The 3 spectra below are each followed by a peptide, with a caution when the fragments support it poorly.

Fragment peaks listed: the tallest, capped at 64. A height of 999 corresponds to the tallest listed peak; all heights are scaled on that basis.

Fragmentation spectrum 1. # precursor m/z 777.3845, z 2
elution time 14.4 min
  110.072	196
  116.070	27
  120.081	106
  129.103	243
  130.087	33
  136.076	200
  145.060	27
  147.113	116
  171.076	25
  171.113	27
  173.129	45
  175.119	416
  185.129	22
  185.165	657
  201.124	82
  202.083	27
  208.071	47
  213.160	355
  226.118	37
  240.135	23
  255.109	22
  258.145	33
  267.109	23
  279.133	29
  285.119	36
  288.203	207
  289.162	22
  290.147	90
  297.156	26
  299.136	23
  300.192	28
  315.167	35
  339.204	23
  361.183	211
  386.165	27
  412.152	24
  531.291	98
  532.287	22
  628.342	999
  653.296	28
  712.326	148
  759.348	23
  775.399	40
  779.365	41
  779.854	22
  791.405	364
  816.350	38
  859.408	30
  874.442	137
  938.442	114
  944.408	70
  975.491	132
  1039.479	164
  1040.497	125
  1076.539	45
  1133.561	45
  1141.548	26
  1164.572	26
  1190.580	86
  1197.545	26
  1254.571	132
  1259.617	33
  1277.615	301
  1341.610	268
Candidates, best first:
- VLSGGTTM[Oxidation]YPGIADR 99%
PTMs: oxidation on M8; Elemental formula: C66H108N18O23S; Intensity explained: 73%; Bonds covered: 10 of 14; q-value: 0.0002; Residues whose order the peaks leave open: V1-L2, G4-T6, G11-I12
Identified fragments:
  110.072	196 = none
  116.070	27 = none
  120.081	106 = none
  129.103	243 = none
  130.087	33 = none
  136.076	200 = imm(Y)
  145.060	27 = int(SG)
  147.113	116 = none
  171.076	25 = none
  171.113	27 = int(GI)
  173.129	45 = int(LS-CO)
  175.119	416 = y1
  185.129	22 = int(IA)
  185.165	657 = a2
  201.124	82 = int(LS)
  202.083	27 = int(SGG)
  208.071	47 = none
  213.160	355 = b2
  226.118	37 = none
  240.135	23 = int(LSG-H2O)
  255.109	22 = none
  258.145	33 = int(LSG)
  267.109	23 = none
  279.133	29 = none
  285.119	36 = none
  288.203	207 = none
  289.162	22 = none
  290.147	90 = y2
  297.156	26 = none
  299.136	23 = none
  300.192	28 = b3
  315.167	35 = int(LSGG)
  339.204	23 = b4-H2O
  361.183	211 = y3
  386.165	27 = none
  412.152	24 = int(TM[Oxidation]Y)
  531.291	98 = y5
  532.287	22 = none
  628.342	999 = y6
  653.296	28 = none
  712.326	148 = none
  759.348	23 = none
  775.399	40 = none
  779.365	41 = none
  779.854	22 = none
  791.405	364 = y7
  816.350	38 = none
  859.408	30 = none
  874.442	137 = y8-CH4SO
  938.442	114 = y8
  944.408	70 = none
  975.491	132 = y9-CH4SO
  1039.479	164 = y9
  1040.497	125 = none
  1076.539	45 = y10-CH4SO
  1133.561	45 = y11-CH4SO
  1141.548	26 = none
  1164.572	26 = none
  1190.580	86 = y12-CH4SO
  1197.545	26 = none
  1254.571	132 = y12
  1259.617	33 = none
  1277.615	301 = y13-CH4SO
  1341.610	268 = y13

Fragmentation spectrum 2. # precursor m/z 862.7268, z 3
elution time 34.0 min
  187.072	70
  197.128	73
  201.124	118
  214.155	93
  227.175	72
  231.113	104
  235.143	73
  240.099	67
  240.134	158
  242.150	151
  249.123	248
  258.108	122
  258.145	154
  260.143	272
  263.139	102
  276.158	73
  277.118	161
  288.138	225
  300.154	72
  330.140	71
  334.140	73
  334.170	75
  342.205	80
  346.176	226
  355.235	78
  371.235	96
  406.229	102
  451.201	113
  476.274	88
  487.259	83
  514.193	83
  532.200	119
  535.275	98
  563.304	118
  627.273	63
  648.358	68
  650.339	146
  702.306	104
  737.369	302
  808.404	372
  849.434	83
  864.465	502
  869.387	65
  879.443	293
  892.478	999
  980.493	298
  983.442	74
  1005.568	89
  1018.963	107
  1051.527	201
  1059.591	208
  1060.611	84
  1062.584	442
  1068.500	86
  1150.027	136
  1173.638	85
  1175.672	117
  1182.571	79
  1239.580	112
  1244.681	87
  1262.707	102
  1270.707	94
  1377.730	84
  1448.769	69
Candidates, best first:
- LC[Propionamide]YVALDFEQEMATAASSSSLEK + a sodium ion in place of a proton (+21.982 Da) (site open) 90%
Identified fragments:
  187.072	70 = none
  197.128	73 = none
  201.124	118 = none
  214.155	93 = none
  227.175	72 = none
  231.113	104 = none
  235.143	73 = none
  240.099	67 = none
  240.134	158 = none
  242.150	151 = none
  249.123	248 = none
  258.108	122 = none
  258.145	154 = y2-H2O
  260.143	272 = a2
  263.139	102 = none
  276.158	73 = y2
  277.118	161 = none
  288.138	225 = b2
  300.154	72 = int(ALD)
  330.140	71 = none
  334.140	73 = none
  334.170	75 = none
  342.205	80 = none
  346.176	226 = none
  355.235	78 = none
  371.235	96 = y3-H2O
  406.229	102 = none
  451.201	113 = b3
  476.274	88 = y4
  487.259	83 = none
  514.193	83 = none
  532.200	119 = none
  535.275	98 = none
  563.304	118 = y5
  627.273	63 = none
  648.358	68 = none
  650.339	146 = y6
  702.306	104 = none
  737.369	302 = y7
  808.404	372 = y8
  849.434	83 = none
  864.465	502 = none
  869.387	65 = y16 2+
  879.443	293 = y9
  892.478	999 = none
  980.493	298 = y10
  983.442	74 = y18 2+
  1005.568	89 = none
  1018.963	107 = y19 2+
  1051.527	201 = y11
  1059.591	208 = none
  1060.611	84 = none
  1062.584	442 = none
  1068.500	86 = y20 2+
  1150.027	136 = y21 2+
  1173.638	85 = none
  1175.672	117 = none
  1182.571	79 = y12
  1239.580	112 = none
  1244.681	87 = none
  1262.707	102 = none
  1270.707	94 = none
  1377.730	84 = none
  1448.769	69 = none

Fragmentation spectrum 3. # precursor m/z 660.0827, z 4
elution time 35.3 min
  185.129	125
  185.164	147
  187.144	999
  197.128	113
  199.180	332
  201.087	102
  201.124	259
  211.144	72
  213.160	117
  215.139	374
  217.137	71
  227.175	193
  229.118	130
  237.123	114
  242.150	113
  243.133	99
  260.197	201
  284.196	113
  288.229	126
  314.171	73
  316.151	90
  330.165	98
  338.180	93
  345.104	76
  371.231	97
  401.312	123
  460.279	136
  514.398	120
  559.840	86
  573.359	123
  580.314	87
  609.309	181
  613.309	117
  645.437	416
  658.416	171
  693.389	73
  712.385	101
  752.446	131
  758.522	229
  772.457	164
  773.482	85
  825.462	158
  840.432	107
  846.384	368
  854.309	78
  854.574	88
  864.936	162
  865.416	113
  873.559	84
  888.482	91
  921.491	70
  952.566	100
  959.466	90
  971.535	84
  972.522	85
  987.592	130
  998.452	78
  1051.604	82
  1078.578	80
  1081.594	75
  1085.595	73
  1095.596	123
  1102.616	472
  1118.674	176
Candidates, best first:
- KLEGDSTDLSDQIAELQAQIAELK with a sodium ion in place of a proton (+21.982 Da); the site is not settled 40%
Identified fragments:
  185.129	125 = none
  185.164	147 = none
  187.144	999 = none
  197.128	113 = none
  199.180	332 = none
  201.087	102 = none
  201.124	259 = none
  211.144	72 = none
  213.160	117 = none
  215.139	374 = none
  217.137	71 = none
  227.175	193 = none
  229.118	130 = none
  237.123	114 = none
  242.150	113 = none
  243.133	99 = none
  260.197	201 = y2
  284.196	113 = none
  288.229	126 = none
  314.171	73 = none
  316.151	90 = none
  330.165	98 = none
  338.180	93 = none
  345.104	76 = none
  371.231	97 = b3
  401.312	123 = none
  460.279	136 = y4
  514.398	120 = none
  559.840	86 = none
  573.359	123 = y5
  580.314	87 = none
  609.309	181 = none
  613.309	117 = none
  645.437	416 = none
  658.416	171 = none
  693.389	73 = none
  712.385	101 = none
  752.446	131 = none
  758.522	229 = none
  772.457	164 = y7
  773.482	85 = none
  825.462	158 = none
  840.432	107 = none
  846.384	368 = b8
  854.309	78 = none
  854.574	88 = none
  864.936	162 = none
  865.416	113 = none
  873.559	84 = none
  888.482	91 = none
  921.491	70 = none
  952.566	100 = none
  959.466	90 = b9
  971.535	84 = none
  972.522	85 = none
  987.592	130 = none
  998.452	78 = none
  1051.604	82 = none
  1078.578	80 = none
  1081.594	75 = none
  1085.595	73 = none
  1095.596	123 = none
  1102.616	472 = none
  1118.674	176 = none

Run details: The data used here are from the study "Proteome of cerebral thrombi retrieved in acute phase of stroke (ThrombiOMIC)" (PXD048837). Sample: Homo sapiens. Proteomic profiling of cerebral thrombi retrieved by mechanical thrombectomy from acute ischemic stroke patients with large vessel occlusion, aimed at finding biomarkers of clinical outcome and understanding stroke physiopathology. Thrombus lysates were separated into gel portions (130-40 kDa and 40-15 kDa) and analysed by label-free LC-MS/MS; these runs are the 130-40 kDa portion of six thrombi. Digestion enzyme: trypsin. Spectra were recorded on Q Exactive using HCD fragmentation.